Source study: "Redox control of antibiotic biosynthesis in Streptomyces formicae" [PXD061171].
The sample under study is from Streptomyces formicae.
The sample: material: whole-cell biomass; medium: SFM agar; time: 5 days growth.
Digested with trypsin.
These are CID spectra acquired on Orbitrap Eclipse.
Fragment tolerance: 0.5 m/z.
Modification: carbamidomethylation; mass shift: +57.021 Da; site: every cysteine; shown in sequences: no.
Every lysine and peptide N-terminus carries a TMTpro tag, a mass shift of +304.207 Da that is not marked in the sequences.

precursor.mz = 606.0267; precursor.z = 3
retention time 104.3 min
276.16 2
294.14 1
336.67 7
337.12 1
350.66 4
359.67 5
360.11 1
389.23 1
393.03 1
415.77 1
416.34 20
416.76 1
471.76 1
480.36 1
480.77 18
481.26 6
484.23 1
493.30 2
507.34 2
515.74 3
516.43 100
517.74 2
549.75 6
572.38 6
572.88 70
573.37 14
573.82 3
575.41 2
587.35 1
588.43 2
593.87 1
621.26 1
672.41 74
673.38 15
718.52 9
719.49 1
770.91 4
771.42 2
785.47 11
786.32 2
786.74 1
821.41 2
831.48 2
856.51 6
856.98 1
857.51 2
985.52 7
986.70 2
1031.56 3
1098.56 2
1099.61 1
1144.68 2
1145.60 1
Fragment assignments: y2 = 276.16, y4 = 575.41, y5 = 672.41, y5++ = 336.67, y6 = 785.47, y7 = 856.51, y8 = 985.52, y8++ = 493.30, y9 = 1098.56, y9++ = 549.75, b4 = 718.52, b5 = 831.48, b5++ = 416.34, b6++ = 480.77, b7 = 1031.56, b7++ = 516.43, b8 = 1144.68, b8++ = 572.88, b11++ = 770.91, y5 isotope = 673.38, b4 isotope = 719.49, y6 isotope = 786.32, y8 isotope = 986.70, y9 isotope = 1099.61, b8 isotope = 1145.60
Proposed peptide: AQTLIEALPWLTR
Probability: 99%
Modifications: only the fixed ones; Chemical formula: C78[13C]7H139N19[15N]2O22; Calculated monoisotopic mass: 1815.0579 Da; Explained intensity: 84%; Bond coverage: 7 of 12; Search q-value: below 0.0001; Protein match: Acetylglutamate kinase (argB, A0A291Q448); Location: 15-27; Residues the ladder does not order: A1-L4, W10-L11, T12-R13